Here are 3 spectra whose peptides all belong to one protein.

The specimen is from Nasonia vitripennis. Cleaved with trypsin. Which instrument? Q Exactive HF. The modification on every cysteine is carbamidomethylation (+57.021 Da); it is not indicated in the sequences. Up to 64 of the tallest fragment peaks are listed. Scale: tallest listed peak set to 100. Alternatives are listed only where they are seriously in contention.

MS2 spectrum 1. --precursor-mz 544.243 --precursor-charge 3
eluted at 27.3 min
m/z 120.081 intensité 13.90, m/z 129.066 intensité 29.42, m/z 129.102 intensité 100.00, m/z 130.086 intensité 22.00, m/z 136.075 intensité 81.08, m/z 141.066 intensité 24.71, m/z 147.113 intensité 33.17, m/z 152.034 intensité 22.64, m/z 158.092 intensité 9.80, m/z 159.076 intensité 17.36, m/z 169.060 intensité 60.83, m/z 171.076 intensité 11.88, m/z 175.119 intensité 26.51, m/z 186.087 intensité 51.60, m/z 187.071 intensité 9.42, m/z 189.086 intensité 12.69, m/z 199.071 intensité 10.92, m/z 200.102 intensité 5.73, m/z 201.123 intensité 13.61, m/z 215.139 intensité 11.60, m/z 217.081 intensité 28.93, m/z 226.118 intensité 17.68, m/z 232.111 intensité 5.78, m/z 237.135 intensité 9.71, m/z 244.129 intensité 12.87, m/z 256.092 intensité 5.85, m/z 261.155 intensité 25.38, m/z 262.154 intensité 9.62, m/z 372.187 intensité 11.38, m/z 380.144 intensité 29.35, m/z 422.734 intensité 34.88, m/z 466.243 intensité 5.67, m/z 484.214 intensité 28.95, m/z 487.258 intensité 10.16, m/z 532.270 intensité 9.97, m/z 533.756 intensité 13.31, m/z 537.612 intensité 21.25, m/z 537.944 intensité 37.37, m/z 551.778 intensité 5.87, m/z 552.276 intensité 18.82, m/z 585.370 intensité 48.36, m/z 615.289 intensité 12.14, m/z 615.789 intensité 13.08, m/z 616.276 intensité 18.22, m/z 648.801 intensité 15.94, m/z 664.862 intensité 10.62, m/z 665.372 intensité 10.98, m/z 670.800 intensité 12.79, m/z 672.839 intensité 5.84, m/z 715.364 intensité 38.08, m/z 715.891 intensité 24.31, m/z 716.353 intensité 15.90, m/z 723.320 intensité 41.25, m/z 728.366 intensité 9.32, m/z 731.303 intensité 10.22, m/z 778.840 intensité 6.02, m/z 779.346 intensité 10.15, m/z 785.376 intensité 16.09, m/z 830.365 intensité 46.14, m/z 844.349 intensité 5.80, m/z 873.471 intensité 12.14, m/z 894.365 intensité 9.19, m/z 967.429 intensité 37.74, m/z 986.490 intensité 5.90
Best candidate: GQSEYVHN[Deamidated]YYQNK
Probability: 95%
Interpreted peaks: 129.10: y1-H2O, 136.08: imm. Y, 169.06: b2-NH3, 186.09: b2, 830.37: y6, 723.32: y11²⁺, 967.43: y7, 147.11: y1, 380.14: internal-SEY, 484.21: y7²⁺, 261.16: y2, 130.09: y1-NH3, 552.28: y4, 533.76: y8²⁺, 615.79: y9²⁺ 13C, 244.13: y2-NH3, 670.80: y10-H2O²⁺, 615.29: y9²⁺, 372.19: y3-NH3, 779.35: y12-NH3²⁺ 13C, 158.09: a2, 778.84: y12-NH3²⁺, 256.09: b3-NH3

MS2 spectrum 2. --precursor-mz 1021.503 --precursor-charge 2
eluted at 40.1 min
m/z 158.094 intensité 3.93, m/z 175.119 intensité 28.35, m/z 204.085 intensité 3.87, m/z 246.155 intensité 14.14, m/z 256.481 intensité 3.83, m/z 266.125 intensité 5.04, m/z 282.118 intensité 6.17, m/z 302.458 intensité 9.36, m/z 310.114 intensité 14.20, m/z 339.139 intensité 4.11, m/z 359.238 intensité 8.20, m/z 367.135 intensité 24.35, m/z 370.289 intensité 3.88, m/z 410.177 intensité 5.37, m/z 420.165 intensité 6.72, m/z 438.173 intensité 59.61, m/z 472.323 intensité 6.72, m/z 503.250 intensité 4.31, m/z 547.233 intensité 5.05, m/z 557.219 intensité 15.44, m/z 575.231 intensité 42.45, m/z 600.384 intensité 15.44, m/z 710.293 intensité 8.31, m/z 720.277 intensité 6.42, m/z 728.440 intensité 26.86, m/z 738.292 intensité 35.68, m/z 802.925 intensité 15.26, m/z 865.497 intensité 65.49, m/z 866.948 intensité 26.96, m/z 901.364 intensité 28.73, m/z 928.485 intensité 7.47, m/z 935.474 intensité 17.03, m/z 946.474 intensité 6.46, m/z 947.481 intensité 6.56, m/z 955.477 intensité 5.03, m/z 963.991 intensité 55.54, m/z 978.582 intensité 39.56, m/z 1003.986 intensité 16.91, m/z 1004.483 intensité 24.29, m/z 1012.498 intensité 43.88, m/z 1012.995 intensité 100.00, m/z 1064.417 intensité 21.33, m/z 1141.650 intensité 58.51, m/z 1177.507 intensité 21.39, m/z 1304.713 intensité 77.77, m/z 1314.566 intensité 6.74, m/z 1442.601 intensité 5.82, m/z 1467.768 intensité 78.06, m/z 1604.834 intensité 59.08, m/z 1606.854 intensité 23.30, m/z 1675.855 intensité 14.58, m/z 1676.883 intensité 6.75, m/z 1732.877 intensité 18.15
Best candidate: N[Deamidated]GHGAHYYYIHQQLLAR
Probability: 99%
Interpreted peaks: 1013.00: prec-NH3²⁺, 1467.77: y11, 1304.71: y10, 865.50: y7, 438.17: b5, 1604.83: y12, 1141.65: y9, 963.99: y16²⁺, 1012.50: prec-H2O²⁺, 575.23: b6, 978.58: y8, 738.29: b7, 901.36: b8, 175.12: y1, 866.95: y14²⁺, 728.44: y6, 367.14: b4, 1177.51: b10, 1064.42: b9, 1732.88: y14, 935.47: y15²⁺, 557.22: b6-H2O, 600.38: y5, 802.93: y12²⁺, 1675.86: y13, 310.11: b3, 246.16: y2, 359.24: y3, 1314.57: b11, 472.32: y4, 420.17: b5-H2O, 720.28: b7-H2O, 282.12: a3, 1442.60: b12, 410.18: a5, 547.23: a6, 266.13: internal-HQ, 955.48: y16-NH3²⁺, 339.14: a4, 158.09: y1-NH3

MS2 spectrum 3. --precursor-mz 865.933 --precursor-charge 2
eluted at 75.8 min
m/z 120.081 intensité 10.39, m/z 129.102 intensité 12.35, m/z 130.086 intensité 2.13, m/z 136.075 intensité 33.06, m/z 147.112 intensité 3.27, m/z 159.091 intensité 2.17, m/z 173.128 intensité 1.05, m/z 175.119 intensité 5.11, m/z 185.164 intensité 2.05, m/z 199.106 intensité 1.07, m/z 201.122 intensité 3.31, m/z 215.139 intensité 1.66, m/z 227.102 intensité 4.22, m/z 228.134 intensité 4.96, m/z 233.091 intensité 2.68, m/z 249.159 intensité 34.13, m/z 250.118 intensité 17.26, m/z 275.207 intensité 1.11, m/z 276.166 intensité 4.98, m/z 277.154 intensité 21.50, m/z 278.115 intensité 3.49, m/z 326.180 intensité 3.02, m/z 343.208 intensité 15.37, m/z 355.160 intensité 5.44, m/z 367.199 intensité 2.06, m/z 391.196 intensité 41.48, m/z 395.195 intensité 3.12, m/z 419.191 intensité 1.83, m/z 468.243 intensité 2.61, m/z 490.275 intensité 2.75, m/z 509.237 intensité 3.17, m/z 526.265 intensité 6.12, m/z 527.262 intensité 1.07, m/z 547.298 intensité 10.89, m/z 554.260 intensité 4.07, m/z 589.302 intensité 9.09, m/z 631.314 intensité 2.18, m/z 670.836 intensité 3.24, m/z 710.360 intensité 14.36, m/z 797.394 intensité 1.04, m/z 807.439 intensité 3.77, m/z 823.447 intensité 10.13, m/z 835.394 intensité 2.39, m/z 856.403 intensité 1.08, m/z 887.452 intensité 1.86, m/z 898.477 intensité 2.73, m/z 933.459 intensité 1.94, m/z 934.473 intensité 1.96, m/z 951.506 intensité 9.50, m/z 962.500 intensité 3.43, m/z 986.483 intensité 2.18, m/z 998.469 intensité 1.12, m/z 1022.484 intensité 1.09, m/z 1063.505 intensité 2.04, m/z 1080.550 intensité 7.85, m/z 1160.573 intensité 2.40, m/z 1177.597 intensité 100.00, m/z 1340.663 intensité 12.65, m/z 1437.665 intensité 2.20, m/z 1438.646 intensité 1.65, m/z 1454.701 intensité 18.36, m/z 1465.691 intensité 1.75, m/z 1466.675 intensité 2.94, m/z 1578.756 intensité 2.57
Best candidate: YINYPEQLYGFPAR
Probability: 99%
Interpreted peaks: 1177.60: y10, 391.20: b3, 249.16: a2, 136.08: imm. Y, 277.15: b2, 1454.70: y12, 250.12: internal-NY-CO, 343.21: y3, 710.36: y6, 1340.66: y11, 547.30: y5, 120.08: imm. F, 823.45: y7, 951.51: y8, 589.30: y10²⁺, 1080.55: y9, 526.27: a4, 355.16: internal-PEQ, 175.12: y1, 228.13: internal-IN, 227.10: internal-PE, 554.26: b4, 278.12: internal-NY, 670.84: y11²⁺, 326.18: y3-NH3, 490.28: y4, 468.24: internal-PEQL, 1160.57: y10-NH3, 1437.67: y12-NH3, 934.47: y8-NH3, 199.11: internal-PE-CO

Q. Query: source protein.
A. Uncharacterized protein (A0A7M7G0T6).

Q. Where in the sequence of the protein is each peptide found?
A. NGHGAHYYYIHQQLLAR (260-276), YINYPEQLYGFPAR (605-618), GQSEYVHNYYQNK (813-825).

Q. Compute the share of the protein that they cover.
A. 5% of the sequence (44 out of 877 residues).